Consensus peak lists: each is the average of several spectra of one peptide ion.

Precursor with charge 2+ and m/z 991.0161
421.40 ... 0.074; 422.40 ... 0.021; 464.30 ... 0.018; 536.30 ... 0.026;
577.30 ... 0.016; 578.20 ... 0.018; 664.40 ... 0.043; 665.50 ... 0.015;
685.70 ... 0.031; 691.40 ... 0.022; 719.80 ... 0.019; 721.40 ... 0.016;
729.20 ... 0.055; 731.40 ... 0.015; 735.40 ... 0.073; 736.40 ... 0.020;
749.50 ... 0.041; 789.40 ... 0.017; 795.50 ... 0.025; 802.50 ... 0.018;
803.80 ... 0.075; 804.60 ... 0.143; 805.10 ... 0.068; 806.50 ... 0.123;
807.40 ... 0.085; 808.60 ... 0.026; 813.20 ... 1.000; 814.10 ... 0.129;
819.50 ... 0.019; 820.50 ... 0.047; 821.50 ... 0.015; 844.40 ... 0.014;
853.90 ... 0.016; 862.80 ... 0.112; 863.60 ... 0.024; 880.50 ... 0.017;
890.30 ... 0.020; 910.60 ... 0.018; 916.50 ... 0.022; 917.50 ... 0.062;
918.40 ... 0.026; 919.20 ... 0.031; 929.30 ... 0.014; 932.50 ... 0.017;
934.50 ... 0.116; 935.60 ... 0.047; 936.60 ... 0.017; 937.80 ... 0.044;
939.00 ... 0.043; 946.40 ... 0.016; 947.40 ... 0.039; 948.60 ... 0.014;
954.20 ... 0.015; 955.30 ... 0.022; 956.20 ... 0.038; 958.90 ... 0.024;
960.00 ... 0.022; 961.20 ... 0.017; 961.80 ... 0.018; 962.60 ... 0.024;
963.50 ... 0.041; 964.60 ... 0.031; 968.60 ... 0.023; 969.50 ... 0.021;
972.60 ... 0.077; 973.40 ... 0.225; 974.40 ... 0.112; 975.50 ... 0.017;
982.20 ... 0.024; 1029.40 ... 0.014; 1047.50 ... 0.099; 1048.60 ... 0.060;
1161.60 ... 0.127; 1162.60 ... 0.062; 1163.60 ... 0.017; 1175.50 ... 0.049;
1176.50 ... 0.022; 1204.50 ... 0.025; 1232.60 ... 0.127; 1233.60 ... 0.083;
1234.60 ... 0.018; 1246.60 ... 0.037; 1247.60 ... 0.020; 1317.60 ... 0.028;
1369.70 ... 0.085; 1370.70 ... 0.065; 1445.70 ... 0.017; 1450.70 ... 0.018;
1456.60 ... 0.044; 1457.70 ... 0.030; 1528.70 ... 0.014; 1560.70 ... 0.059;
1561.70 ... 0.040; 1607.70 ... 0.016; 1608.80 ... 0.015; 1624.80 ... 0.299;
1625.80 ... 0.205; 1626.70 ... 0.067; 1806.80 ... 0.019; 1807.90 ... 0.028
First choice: GSLVPASHANLQAAQDFVR 99%
Mods: none
Matched intensity: 57%
Bonds covered: 11 of 18
Fragment ions:
421.40	y3+
422.40	y3+ 13C
536.30	y4+
664.40	y5+
665.50	y5+ 13C
735.40	y6+
736.40	y6+ 13C
749.50	b8+
806.50	y7+
813.20	y15++
820.50	b9+
821.50	b9+ 13C
862.80	y16++
934.50	y8+ or b10+
962.60	y18++
982.20	parent-H2O++
1047.50	y9+ or b11+
1161.60	y10+
1162.60	y10+ 13C
1175.50	b12+
1176.50	b12+ 13C
1232.60	y11+
1233.60	y11+ 13C
1246.60	b13+
1247.60	b13+ 13C
1317.60	b14+
1369.70	y12+
1370.70	y12+ 13C
1560.70	b16+
1561.70	b16+ 13C
1624.80	y15+
1625.80	y15+ 13C

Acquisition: The sample was prepared from Rattus norvegicus. The spectra were recorded with CID fragmentation. Fragment masses are of low resolution, good to about 0.5 m/z.